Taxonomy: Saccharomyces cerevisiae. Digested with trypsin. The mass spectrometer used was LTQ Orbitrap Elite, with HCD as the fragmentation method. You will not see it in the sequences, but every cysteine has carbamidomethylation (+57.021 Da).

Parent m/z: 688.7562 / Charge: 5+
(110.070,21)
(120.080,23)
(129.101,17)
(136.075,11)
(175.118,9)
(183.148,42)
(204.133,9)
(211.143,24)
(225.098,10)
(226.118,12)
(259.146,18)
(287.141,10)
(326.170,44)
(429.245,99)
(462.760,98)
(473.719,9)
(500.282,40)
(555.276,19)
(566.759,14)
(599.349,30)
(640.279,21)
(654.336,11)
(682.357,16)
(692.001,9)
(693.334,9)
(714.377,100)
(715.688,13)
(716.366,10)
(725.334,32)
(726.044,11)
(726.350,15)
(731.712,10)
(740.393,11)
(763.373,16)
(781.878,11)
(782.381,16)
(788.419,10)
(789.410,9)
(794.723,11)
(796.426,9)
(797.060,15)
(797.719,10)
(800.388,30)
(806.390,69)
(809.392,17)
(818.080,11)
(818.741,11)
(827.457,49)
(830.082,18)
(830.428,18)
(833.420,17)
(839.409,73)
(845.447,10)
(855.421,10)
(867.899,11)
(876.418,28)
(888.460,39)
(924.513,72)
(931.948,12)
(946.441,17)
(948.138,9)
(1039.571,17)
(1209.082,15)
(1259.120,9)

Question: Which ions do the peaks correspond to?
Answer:
714.377  y7
429.245  y4
462.760  y9 2+
839.409  b23 3+
924.513  y9
806.390  b22 3+
827.457  y8
326.170  int(EVP)
183.148  int(PL-CO)
500.282  y5
725.334  b12 2+
599.349  y6
211.143  int(PL)
640.279  b10 2+
110.070  Imm-H
555.276  int(PLASGE)
946.441  b8
129.101  y1-H2O
763.373  b21 3+
782.381  b13 2+ M+1
1209.082  b22 2+
566.759  b9 2+
226.118  int(PQ)
931.948  b16 2+
867.899  b15 2+
781.878  b13 2+
225.098  b2
204.133  y2
473.719  b8 2+

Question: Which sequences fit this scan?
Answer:
1. HSDNELLHWM[+15.9949]VALDGKPLASGEVPLDVAPQGK (0.99)

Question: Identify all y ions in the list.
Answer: y2, y4, y5, y6, y7, y8 and y9.

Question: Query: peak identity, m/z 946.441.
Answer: It is b8 at m/z 946.441: the first 8 residues (HSDNELLH), charge 1+.